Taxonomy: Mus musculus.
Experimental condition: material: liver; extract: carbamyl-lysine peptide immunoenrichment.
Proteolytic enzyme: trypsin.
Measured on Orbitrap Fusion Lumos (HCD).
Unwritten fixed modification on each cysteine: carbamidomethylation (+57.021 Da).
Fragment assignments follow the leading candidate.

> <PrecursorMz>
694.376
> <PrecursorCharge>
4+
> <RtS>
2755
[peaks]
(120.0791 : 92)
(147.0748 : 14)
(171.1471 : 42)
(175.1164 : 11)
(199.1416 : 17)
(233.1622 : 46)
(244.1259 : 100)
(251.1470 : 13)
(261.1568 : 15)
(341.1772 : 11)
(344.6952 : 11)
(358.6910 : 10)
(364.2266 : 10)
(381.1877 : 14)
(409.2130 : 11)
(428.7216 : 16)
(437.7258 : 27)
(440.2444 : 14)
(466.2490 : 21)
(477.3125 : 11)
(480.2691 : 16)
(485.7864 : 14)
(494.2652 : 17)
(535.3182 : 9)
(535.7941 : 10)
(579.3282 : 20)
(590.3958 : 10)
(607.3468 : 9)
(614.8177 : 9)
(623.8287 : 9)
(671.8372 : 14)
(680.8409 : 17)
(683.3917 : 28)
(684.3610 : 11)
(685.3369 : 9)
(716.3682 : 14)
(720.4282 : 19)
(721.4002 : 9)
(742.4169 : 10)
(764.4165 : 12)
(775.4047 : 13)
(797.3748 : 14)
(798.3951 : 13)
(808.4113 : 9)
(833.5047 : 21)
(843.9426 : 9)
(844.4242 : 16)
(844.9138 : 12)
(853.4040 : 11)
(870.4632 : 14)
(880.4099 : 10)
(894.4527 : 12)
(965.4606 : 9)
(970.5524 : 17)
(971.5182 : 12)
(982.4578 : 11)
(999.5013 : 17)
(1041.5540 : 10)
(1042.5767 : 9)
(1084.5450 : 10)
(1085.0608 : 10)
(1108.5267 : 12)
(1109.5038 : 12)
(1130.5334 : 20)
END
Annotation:
| m/z | ion |
|---|---|
| 147.0748 | y1+ |
| 244.1259 | y2+ |
| 358.6910 | b7++ |
| 364.2266 | int. HLL |
| 381.1877 | y3+ |
| 409.2130 | b8++ |
| 428.7216 | b9-H2O++ |
| 437.7258 | b9++ |
| 477.3125 | int. HLLI |
| 485.7864 | y8++ |
| 494.2652 | y4+ |
| 535.3182 | y9++ |
| 535.7941 | b11-H2O++ |
| 579.3282 | b6+ |
| 607.3468 | y5+ |
| 614.8177 | b13-H2O++ |
| 623.8287 | b13++ |
| 671.8372 | b14-H2O++ |
| 680.8409 | b14++ |
| 716.3682 | b7+ |
| 720.4282 | y6+ |
| 833.5047 | y7+ |
| 843.9426 | y15++ |
| 853.4040 | b17++ |
| 894.4527 | y16++ |
| 970.5524 | y8+ |
| 1084.5450 | b21++ |
Candidates:
1. GGTHLLHTGLTGTNVMDVHLLILHPQ, 99%
Elemental formula: C123H200N36O35S
Measured neutral mass: 2773.475 Da
Order not fixed by the main ion series: G1-L6, G12-T13, V15-D17